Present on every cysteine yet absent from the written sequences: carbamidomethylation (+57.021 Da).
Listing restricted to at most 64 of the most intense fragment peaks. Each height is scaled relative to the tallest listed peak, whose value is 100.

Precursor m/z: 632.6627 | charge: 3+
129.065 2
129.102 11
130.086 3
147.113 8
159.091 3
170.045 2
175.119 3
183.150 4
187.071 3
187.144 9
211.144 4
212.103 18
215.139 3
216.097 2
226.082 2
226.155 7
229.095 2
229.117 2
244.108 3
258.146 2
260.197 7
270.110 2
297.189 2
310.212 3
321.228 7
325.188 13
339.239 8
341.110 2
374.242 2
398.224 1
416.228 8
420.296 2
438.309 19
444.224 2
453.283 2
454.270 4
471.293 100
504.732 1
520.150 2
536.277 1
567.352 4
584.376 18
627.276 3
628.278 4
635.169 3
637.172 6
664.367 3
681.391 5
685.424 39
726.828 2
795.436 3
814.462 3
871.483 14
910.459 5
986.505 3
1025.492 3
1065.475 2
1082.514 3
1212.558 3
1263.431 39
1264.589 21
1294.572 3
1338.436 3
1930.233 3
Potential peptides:
1. KPLVENNDDGETLPNIK | confident, 99%
Formula: C81H134N22O30 | Error: +1.4 ppm | Explained intensity: 73% | Bond coverage: 15 of 16 | From protein: Multidrug resistance protein 1 (PF3D7_0523000, Q7K6A5) | Protein positions: 360-376 | Organism: Plasmodium falciparum
Fragment assignments: y1-H2O (129.102), y1-NH3 (130.086), y1 (147.113), int GE (187.071), int TL-CO (187.144), b4-NH3^2 (211.144), int PN (212.103), int TL (215.139), b2 (226.155), int NN (229.095), int VE (229.117), y2 (260.197), int PLV (310.212), b3-H2O (321.228), int LPN (325.188), b3 (339.239), y3 (374.242), b7^2 (398.224), b4-H2O (420.296), b4 (438.309), y4-H2O (453.283), y4-NH3 (454.270), y4 (471.293), b9-NH3^2 (504.732), b5 (567.352), y5 (584.376), b6-NH3 (664.367), b6 (681.391), y6 (685.424), b7 (795.436), y7 (814.462), y8 (871.483), b8 (910.459), y9 (986.505), b9 (1025.492), b10-NH3 (1065.475), b10 (1082.514), b12-H2O (1294.572)

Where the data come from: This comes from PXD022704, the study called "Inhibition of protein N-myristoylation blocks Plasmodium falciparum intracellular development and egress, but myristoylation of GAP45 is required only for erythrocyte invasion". Sample from Plasmodium falciparum 3D7. The study tests how inhibiting N-myristoyltransferase with IMP-1002 during schizogony affects protein myristoylation in synchronized blood-stage Plasmodium falciparum. Parasites were metabolically labelled with the myristic acid analogue YnMyr for 11 hours (34 to 45 hours post-invasion) in the presence of IMP-1002 or DMSO. Labelled proteins were click-tagged, enriched on neutravidin and quantified label-free, with 3 biological replicates each injected 3 times. Recorded for this sample: strain: 3D7; material: schizont-stage parasites (saponin-lysed infected erythrocytes); treatment: vehicle (DMSO); time: 11 hours labelling, 34 to 45 hours post-invasion; medium: RPMI 1640 with Albumax II; extract: YnMyr-labelled proteins, neutravidin enriched. Proteins were digested with trypsin. The peptides were measured on Q Exactive.